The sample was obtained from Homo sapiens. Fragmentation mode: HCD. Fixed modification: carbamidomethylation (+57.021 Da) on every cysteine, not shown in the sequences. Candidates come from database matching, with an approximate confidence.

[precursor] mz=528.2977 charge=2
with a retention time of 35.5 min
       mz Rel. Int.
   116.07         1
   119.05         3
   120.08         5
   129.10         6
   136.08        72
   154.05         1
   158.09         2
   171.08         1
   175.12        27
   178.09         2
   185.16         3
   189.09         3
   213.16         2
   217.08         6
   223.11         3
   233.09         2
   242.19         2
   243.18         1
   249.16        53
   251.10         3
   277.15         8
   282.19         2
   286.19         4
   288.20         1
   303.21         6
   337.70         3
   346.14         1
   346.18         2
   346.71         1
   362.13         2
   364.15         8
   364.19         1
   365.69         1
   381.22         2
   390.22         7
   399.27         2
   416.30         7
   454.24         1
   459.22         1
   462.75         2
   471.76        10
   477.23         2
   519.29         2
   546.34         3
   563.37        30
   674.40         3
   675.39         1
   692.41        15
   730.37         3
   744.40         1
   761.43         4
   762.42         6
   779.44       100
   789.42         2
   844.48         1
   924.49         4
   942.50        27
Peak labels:
y1+: 175.12
y2+: 303.21
y3+: 416.30
y4+: 563.37
y4++: 282.19
y5+: 692.41
y5++: 346.71
y6+: 779.44
y6++: 390.22
y7+: 942.50
y7++: 471.76
b2+: 277.15
b3+: 364.19
y1-NH3+: 158.09
y2-NH3+: 286.19
y3-NH3+: 399.27
y4-NH3+: 546.34
y5-H2O+: 674.40
y5-NH3+: 675.39
y5-H2O++: 337.70
y6-H2O+: 761.43
y6-NH3+: 762.42
y6-H2O++: 381.22
y7-H2O+: 924.49
y7-H2O++: 462.75
b3-H2O+: 346.18
a2+: 249.16
prec-H2O++: 519.29
internal SE-CO: 189.09
internal SE: 217.08
internal YS-CO: 223.11
internal YS-H2O: 233.09
internal LK: 242.19
internal YS: 251.10
internal SEF-H2O: 346.14
internal SEF: 364.15
internal SEFL: 477.23
F immonium: 120.08
Y immonium: 136.08
First choice: IYSEFLKR
Estimated confidence: 0.99
Precursor error: -0.3 ppm; Cleavages seen: 7 of 7; Source protein: 2-aminomuconic semialdehyde dehydrogenase (ALDH8A1, Q9H2A2); Neutral mass: 1054.581 Da; Order taken from the database: none